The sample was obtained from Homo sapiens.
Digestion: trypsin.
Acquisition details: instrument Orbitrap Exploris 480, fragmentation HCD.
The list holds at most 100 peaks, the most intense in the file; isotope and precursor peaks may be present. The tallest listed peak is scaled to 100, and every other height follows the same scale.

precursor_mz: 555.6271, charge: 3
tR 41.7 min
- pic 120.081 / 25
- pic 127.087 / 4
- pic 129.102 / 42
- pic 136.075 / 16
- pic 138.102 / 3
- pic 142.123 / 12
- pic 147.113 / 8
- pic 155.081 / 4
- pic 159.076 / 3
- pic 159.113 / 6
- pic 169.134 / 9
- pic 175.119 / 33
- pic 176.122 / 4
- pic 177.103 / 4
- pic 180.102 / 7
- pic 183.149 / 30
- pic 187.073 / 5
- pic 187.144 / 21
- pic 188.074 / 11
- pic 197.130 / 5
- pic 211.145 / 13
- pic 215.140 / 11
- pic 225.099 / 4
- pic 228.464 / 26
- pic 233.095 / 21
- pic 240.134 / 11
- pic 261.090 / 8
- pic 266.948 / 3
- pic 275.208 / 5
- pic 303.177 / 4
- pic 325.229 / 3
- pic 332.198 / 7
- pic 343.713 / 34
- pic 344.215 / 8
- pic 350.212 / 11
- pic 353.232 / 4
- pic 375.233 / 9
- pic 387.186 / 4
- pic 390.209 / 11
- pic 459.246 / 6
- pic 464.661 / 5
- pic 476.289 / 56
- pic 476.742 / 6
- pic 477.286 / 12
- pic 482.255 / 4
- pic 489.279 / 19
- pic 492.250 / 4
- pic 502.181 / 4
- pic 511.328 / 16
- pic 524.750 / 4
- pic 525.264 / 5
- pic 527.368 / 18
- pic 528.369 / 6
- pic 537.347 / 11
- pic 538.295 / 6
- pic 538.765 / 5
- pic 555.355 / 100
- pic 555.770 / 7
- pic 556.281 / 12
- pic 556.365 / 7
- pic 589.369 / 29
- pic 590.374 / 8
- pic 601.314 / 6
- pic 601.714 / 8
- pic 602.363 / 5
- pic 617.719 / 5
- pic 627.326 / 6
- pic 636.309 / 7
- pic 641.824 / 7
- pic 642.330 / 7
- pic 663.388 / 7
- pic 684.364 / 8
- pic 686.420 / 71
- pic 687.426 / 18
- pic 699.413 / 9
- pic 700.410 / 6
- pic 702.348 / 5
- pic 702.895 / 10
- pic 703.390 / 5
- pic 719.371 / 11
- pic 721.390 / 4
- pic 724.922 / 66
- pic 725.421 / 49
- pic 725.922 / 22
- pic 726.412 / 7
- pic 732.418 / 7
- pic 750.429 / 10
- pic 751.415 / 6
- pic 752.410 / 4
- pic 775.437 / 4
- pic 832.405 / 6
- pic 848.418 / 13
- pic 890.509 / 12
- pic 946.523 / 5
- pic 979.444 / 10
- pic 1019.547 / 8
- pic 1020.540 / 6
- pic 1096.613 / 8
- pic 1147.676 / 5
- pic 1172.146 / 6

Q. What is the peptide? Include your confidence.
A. MEKEKEGFPITSLR
Certainty: 0.99

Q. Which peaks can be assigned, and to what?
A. 120.081 is imm(F), 175.119 is y1, 176.122 is y1 isotope, 233.095 is a2, 261.090 is b2, 343.713 is y6^2, 344.215 is y6^2 isotope, 375.233 is y3, 387.186 is int(EKE), 476.289 is y4, 538.765 is b9^2, 589.369 is y5, 590.374 is y5 isotope, 686.420 is y6, 687.426 is y6 isotope, 702.895 is y12^2, 890.509 is y8, 979.444 is b8, 1019.547 is y9
Apparently also in the isolation window: LTPVRPAAASPIVSGAR (3+, m/z 554.99): 215.140 is b2, 303.177 is y3, 390.209 is y4, 489.279 is y5, 602.363 is y6, 699.413 is y7, 1096.613 is y12